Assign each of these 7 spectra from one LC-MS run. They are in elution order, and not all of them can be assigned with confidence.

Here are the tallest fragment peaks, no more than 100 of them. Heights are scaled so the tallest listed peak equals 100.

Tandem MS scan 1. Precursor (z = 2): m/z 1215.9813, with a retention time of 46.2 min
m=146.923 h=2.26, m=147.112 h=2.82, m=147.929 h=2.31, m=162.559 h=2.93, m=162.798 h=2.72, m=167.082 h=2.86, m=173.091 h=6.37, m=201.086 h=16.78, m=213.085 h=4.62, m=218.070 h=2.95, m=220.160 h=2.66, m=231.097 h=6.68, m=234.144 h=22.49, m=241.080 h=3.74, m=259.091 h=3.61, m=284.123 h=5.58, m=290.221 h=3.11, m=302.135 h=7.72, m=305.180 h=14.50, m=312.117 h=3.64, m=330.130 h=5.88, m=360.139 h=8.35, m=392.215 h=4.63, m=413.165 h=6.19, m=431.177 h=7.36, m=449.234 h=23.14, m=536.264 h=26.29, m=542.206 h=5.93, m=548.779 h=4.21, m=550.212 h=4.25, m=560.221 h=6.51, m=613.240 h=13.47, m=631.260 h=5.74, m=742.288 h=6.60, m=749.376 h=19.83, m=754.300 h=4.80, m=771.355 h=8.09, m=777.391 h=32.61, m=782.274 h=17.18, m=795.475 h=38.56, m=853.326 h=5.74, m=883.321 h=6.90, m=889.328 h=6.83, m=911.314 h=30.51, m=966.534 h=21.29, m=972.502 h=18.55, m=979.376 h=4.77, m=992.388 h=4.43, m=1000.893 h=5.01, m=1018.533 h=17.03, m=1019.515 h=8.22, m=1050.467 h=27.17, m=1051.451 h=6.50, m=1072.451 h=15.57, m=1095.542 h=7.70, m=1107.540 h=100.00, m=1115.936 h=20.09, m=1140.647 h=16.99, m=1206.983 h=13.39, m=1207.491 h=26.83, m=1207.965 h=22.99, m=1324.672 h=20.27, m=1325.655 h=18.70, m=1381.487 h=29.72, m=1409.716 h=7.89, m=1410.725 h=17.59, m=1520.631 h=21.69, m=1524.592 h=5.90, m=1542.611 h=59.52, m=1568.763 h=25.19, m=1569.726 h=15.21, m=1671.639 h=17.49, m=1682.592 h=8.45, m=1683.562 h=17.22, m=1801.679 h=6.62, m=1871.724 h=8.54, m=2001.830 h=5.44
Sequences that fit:
1. AETEEAEEPEEDGEDNVSGSASK, carrying a sodium ion in place of a proton (+21.982 Da) at an undetermined site, probability 90%
Peak annotations: y(1) (147.112) | a(2) (173.091) | b(2) (201.086) | y(2) (234.144) | b(3)-H2O (284.123) | b(3) (302.135) | y(3) (305.180) | int(EEA-H2O) (312.117) | int(EEA) (330.130) | int(ETE) (360.139) | y(4) (392.215) | b(4)-H2O (413.165) | b(4) (431.177) | y(5) (449.234) | y(6) (536.264) | b(5)-H2O (542.206) | b(5) (560.221) | b(6)-H2O (613.240) | b(6) (631.260) | b(7)-H2O (742.288) | y(8) (749.376) | a(8) (883.321) | b(8) (911.314) | y(19)-NH3++ (992.388) | y(19)++ (1000.893) | y(11) (1050.467) | y(21)++ (1115.936) | parent-H2O++ (1206.983) | parent-H2O++ isotope (1207.491) | b(12) (1381.487) | y(15) (1520.631) | y(16) (1671.639) | b(15) (1682.592) | y(18) (1871.724)

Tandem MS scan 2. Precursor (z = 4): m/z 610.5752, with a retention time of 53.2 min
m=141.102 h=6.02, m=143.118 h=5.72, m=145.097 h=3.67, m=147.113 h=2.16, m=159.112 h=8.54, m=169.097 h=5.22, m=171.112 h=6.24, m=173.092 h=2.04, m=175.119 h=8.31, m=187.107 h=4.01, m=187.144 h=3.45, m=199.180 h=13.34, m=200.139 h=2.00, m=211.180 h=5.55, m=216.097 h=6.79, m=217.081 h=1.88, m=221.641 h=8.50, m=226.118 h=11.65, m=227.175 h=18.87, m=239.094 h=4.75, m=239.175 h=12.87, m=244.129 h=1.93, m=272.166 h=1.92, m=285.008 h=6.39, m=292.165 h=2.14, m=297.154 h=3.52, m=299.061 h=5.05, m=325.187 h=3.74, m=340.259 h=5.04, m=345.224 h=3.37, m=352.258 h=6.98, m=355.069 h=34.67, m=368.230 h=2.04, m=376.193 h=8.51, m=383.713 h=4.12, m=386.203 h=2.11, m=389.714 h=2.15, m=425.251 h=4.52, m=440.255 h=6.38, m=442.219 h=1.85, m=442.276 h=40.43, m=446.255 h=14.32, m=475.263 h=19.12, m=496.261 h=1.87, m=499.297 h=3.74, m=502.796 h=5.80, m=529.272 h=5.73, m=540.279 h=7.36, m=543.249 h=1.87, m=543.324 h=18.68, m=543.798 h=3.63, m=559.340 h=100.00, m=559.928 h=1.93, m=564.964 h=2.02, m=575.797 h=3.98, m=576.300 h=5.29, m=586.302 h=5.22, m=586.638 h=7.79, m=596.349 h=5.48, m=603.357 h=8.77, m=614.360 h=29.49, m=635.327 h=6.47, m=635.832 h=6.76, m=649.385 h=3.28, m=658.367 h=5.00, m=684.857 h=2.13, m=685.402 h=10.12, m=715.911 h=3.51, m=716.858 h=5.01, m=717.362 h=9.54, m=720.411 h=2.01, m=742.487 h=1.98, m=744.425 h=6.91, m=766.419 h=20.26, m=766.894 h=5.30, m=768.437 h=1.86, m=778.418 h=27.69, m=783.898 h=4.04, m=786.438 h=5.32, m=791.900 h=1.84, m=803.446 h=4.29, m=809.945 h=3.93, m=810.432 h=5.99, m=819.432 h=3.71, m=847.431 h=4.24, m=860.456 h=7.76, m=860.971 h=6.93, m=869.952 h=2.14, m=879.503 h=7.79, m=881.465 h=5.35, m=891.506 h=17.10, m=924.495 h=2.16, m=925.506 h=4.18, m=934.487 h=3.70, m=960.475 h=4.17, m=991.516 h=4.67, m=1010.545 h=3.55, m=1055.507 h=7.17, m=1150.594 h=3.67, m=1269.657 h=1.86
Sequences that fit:
1. VANTSTQTMGPR(+28.03)PAAAATAATPAVR, probability 30%
2. none of these, probability 70%
Peak annotations: a(2) (143.118) | b(2) (171.112) | y(1) (175.119) | y(4)++ (221.641) | int(AAT-H2O) (226.118) | int(AAT) (244.129) | y(5)++ (272.166) | y(3) (345.224) | b(4) (386.203) | y(4)-NH3 (425.251) | y(4) (442.276) | y(5) (543.324) | y(6)-H2O (596.349) | y(6) (614.360) | y(7) (685.402) | y(15)-H2O++ (715.911) | y(16)-H2O++ (744.425) | y(8)-H2O (768.437) | y(8) (786.438) | b(16)++ (791.900) | y(17)-H2O++ (809.945) | y(17)-NH3++ (810.432) | y(19)-H2O++ (924.495)

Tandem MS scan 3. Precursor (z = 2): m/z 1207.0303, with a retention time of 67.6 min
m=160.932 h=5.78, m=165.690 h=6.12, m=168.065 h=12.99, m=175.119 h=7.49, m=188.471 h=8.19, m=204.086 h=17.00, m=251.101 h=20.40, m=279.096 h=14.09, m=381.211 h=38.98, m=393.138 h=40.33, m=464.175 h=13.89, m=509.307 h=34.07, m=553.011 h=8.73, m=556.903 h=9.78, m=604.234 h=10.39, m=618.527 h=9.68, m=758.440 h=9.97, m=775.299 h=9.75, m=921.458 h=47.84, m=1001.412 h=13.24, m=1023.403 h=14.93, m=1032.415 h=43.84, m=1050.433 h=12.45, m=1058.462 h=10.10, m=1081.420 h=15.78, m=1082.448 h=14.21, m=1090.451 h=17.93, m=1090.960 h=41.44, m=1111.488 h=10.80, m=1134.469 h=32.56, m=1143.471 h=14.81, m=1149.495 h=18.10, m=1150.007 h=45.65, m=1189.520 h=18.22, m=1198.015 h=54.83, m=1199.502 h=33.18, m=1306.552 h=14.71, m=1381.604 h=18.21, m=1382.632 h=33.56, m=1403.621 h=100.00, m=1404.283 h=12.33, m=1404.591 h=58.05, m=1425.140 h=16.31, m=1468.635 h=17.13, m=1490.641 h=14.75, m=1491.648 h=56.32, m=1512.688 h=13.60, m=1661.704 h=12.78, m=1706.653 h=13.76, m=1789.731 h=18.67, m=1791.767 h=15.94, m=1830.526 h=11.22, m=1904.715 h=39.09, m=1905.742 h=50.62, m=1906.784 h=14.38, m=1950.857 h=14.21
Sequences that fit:
1. DYNASASTISPPSSMEEDKFSK plus a sodium ion in place of a proton (+21.982 Da), site not determined, probability 90%
Peak annotations: a(2) (251.101) | b(2) (279.096) | y(3) (381.211) | b(3) (393.138) | b(4) (464.175) | y(4) (509.307) | b(6)-H2O (604.234) | b(20)++ (1090.451) | b(20)++ isotope (1090.960) | y(21)++ (1149.495) | y(21)++ isotope (1150.007) | parent-H2O++ (1198.015) | y(11) (1306.552) | y(12) (1403.621) | y(13) (1490.641) | b(15)-H2O (1491.648) | b(17) (1789.731) | b(18) (1904.715)

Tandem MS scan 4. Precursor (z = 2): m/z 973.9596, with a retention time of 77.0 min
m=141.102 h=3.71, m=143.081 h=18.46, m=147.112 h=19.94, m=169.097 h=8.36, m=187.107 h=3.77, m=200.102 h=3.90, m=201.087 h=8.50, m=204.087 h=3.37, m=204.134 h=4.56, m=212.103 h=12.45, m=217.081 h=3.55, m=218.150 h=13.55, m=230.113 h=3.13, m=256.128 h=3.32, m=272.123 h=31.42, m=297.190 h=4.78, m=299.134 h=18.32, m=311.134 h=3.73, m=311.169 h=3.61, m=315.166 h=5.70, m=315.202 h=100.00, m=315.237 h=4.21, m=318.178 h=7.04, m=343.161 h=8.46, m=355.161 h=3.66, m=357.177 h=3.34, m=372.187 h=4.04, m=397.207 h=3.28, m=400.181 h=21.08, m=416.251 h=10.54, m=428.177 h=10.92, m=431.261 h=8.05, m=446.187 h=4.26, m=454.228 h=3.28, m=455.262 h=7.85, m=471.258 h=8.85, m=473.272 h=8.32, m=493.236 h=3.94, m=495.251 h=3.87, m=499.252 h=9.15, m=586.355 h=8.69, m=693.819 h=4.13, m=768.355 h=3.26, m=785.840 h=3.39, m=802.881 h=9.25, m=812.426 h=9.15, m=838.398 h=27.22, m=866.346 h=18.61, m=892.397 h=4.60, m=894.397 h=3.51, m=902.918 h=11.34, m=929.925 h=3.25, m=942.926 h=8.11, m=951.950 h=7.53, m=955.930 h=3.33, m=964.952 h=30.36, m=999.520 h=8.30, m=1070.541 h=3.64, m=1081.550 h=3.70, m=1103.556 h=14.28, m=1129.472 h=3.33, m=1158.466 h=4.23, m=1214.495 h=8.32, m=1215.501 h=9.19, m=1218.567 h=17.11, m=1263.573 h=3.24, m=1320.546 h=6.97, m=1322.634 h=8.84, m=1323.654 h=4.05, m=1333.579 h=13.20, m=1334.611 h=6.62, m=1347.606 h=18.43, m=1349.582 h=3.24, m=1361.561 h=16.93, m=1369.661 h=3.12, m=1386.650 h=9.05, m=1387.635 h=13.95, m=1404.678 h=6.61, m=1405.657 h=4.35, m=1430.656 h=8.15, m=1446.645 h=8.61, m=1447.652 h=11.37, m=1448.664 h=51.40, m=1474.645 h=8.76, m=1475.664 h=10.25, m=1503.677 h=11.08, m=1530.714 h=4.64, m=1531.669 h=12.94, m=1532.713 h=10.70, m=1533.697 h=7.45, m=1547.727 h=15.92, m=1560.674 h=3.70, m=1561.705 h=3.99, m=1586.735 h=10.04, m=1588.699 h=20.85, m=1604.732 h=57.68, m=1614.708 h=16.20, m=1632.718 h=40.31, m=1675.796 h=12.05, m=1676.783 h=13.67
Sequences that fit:
1. AAEAGVTEDQYGFLGTPAK with a sodium ion in place of a proton (+21.982 Da) (unlocalised), probability 90%
Peak annotations: int(PA-CO) (141.102) | b(2) (143.081) | y(1) (147.112) | int(PA) (169.097) | int(AE) (201.087) | y(2) (218.150) | int(GTP) (256.128) | b(3) (272.123) | y(3)-H2O (297.190) | a(4) (315.166) | y(3) (315.202) | b(4) (343.161) | int(EAGV) (357.177) | a(5) (372.187) | b(5) (400.181) | y(4) (416.251) | y(5)-H2O (455.262) | a(6) (471.258) | y(5) (473.272) | b(6) (499.252) | y(6) (586.355) | y(15)++ (802.881) | y(16)++ (838.398) | b(9) (866.346) | y(17)-NH3++ (894.397) | y(17)++ (902.918) | y(18)-NH3++ (929.925) | parent-H2O++ (964.952) | b(12) (1214.495) | b(12) isotope (1215.501) | y(11) (1218.567) | y(12) (1347.606) | b(13) (1361.561) | y(13)-H2O (1430.656) | a(14) (1446.645) | a(14) isotope (1447.652) | y(13) (1448.664) | b(14) (1474.645) | a(15) (1503.677) | y(14)-NH3 (1530.714) | b(15) (1531.669) | y(14) (1547.727) | y(15)-H2O (1586.735) | b(16)-H2O (1614.708) | b(16) (1632.718) | y(16) (1675.796)

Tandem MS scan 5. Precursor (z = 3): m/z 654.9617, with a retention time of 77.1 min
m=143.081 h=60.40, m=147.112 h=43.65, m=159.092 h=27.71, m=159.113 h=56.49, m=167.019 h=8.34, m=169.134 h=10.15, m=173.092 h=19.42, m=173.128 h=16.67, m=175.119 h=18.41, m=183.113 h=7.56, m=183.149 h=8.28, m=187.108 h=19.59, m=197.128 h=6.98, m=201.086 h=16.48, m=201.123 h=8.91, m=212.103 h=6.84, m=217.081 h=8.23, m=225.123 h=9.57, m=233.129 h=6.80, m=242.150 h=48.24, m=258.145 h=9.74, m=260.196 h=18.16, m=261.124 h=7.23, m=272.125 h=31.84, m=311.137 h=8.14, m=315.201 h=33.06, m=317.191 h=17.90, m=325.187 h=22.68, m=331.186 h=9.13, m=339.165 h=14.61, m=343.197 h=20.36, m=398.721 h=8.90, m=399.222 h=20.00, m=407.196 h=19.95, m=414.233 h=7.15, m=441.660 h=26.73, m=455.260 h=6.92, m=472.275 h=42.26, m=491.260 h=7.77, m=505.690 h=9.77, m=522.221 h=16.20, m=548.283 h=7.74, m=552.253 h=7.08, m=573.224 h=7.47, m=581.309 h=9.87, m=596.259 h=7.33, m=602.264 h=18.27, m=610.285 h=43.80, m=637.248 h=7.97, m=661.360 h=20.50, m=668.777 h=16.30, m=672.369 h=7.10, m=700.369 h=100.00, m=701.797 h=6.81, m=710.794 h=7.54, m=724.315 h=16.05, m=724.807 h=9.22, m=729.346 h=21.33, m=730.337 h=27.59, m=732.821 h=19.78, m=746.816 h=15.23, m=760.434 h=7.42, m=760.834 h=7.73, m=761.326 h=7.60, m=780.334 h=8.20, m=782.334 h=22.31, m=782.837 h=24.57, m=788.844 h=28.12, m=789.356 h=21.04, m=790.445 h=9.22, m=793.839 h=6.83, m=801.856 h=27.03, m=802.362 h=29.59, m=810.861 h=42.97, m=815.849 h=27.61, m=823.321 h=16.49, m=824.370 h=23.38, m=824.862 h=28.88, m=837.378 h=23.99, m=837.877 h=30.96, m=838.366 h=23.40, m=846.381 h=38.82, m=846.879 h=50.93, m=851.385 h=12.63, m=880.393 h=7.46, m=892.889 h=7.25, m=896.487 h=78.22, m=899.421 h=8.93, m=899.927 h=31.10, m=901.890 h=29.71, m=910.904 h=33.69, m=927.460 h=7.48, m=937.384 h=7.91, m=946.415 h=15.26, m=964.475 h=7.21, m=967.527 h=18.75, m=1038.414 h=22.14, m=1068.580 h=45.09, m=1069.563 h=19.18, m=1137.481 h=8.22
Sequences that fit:
1. AAEAGVTEDQYGFLGTPAK + a calcium ion in place of two protons (+37.947 Da) (site open), probability 90%
Peak annotations: b(2) (143.081) | y(1) (147.112) | y(2)-NH3 (201.123) | int(GVT) (258.145) | b(3) (272.125) | y(3) (315.201) | y(4)-NH3 (399.222) | y(5)-H2O (455.260) | y(13)-NH3++ (724.315) | b(8) (729.346) | y(13)++ (732.821) | y(8) (790.445) | y(15)-H2O++ (801.856) | y(15)-NH3++ (802.362) | y(15)++ (810.861) | y(16)-H2O++ (837.378) | y(16)-NH3++ (837.877) | y(16)++ (846.381) | y(16)++ isotope (846.879) | y(17)-H2O++ (901.890) | y(17)++ (910.904) | y(18)++ (946.415)

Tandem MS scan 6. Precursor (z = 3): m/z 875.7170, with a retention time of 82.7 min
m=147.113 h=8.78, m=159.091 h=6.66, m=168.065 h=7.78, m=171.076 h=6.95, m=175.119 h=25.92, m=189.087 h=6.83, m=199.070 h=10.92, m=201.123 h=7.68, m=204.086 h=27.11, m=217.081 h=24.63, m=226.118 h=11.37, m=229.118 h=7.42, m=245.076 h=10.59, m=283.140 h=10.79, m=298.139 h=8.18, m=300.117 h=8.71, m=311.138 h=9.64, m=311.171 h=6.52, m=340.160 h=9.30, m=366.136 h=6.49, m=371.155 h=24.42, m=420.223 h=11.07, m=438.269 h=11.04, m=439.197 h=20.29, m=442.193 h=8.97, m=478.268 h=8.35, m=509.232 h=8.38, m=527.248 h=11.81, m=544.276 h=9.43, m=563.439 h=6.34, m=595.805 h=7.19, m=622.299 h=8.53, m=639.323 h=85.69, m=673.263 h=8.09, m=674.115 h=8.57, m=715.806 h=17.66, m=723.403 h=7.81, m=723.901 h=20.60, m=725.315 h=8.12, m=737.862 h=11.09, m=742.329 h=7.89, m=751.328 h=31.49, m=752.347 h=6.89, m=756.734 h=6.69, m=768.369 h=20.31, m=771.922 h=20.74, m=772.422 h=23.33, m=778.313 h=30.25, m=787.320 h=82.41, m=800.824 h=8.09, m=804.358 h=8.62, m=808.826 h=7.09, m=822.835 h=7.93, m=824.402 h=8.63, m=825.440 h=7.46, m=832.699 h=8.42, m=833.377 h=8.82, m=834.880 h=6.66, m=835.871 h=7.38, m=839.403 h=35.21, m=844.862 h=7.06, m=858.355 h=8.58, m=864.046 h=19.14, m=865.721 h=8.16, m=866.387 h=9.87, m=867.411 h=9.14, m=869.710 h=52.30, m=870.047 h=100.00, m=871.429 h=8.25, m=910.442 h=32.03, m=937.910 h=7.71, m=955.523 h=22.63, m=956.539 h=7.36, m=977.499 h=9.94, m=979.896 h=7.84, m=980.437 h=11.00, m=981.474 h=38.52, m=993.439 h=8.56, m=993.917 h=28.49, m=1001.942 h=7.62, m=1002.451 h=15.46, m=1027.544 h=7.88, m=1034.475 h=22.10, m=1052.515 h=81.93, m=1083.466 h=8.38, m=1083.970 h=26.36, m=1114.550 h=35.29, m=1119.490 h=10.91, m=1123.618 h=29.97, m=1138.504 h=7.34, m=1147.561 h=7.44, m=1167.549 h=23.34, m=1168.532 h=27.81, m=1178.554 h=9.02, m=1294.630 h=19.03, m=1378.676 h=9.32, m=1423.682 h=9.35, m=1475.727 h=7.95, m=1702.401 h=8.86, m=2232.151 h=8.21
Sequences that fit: no reliable match

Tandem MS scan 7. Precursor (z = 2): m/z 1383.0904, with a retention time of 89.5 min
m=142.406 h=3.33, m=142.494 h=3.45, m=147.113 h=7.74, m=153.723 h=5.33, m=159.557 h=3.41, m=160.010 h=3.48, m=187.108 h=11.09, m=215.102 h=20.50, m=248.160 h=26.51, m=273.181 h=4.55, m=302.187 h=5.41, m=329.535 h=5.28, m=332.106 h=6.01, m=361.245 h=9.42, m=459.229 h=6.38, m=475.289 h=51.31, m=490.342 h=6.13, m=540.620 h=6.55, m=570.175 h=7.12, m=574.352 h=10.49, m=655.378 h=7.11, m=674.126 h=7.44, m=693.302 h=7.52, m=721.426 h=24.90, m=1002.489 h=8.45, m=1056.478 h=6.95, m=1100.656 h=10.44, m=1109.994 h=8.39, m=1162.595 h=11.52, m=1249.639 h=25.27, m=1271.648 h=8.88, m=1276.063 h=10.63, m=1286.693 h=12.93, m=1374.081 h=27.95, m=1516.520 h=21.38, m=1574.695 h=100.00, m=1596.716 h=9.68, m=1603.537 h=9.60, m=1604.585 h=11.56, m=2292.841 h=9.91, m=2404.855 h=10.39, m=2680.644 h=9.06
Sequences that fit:
1. DVMSDETNNEETESPSQEFVNITK plus a sodium ion in place of a proton (+21.982 Da), site not determined, probability 40%
2. none of these, probability 60%
Peak annotations: y(1) (147.113) | a(2) (187.108) | b(2) (215.102) | y(2) (248.160) | y(3) (361.245) | y(4) (475.289) | b(5) (570.175) | y(5) (574.352) | y(6) (721.426) | y(10) (1162.595) | y(11) (1249.639) | y(22)++ (1276.063) | parent-H2O++ (1374.081) | b(13) (1516.520) | b(14) (1603.537)

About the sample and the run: Organism of origin: Rattus norvegicus. The study asks how the activated GLP-1 receptor in pancreatic beta cells links to mitochondrial remodelling. Anti-FLAG co-immunoprecipitates from rat INS-1 832/3 cells stably expressing SNAP/FLAG-tagged human GLP-1R were analysed by label-free LC-MS/MS to define receptor interactors under vehicle versus brief agonist stimulation. Sample details: material: beta cell line (insulinoma cells); extract: anti-FLAG co-immunoprecipitate, on-bead tryptic digest. The digesting enzyme was trypsin. These are HCD spectra acquired on Q Exactive.